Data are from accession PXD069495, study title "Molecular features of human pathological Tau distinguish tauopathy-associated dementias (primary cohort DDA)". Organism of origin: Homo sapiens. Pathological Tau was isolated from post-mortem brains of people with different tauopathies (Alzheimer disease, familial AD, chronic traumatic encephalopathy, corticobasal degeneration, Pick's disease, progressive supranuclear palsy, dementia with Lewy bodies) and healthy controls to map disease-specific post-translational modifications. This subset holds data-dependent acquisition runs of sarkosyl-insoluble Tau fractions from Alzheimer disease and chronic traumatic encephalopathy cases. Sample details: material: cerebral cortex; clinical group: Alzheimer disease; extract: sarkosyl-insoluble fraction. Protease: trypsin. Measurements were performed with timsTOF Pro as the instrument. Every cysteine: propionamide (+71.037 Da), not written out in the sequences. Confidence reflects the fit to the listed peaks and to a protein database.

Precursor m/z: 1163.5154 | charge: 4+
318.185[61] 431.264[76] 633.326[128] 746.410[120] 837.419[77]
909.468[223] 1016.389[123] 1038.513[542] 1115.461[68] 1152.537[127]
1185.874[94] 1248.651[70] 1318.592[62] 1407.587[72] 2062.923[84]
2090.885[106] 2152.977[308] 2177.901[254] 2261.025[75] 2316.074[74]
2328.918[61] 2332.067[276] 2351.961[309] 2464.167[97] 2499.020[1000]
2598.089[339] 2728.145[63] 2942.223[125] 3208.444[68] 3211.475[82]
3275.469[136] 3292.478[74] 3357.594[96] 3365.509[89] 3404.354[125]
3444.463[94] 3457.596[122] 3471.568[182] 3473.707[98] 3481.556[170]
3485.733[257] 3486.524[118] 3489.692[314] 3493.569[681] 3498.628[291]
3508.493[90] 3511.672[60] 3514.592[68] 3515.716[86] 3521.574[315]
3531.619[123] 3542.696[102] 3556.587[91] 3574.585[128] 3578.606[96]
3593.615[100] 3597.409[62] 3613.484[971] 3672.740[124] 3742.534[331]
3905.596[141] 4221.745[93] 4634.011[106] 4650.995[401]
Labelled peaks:
2090.885: y17+
2177.901: y18+
2351.961: y19+
2499.020: y20+
2598.089: y21+
2942.223: y24+
3613.484: y30+
3742.534: y31+
3905.596: y32+
1407.587: y35+++
318.185: b3+
431.264: b4+
633.326: b6+
746.410: b7+
909.468: b8+
1038.513: b9+
1248.651: b11+
2152.977: b19+
4650.995: p+
Assignment: FVAISDLYEPIDDGCESQVFCSCSYDATTHFETTCNDIK
ID confidence: 90%
PTMs: only the fixed ones; Molecular formula: C200H296N48O72S4; Mass error: +10.0 ppm; Matched intensity: 48%; Protein match: Rab GDP dissociation inhibitor alpha (GDI1, P31150); Protein's organism: Homo sapiens; Measured neutral mass: 4650.032 Da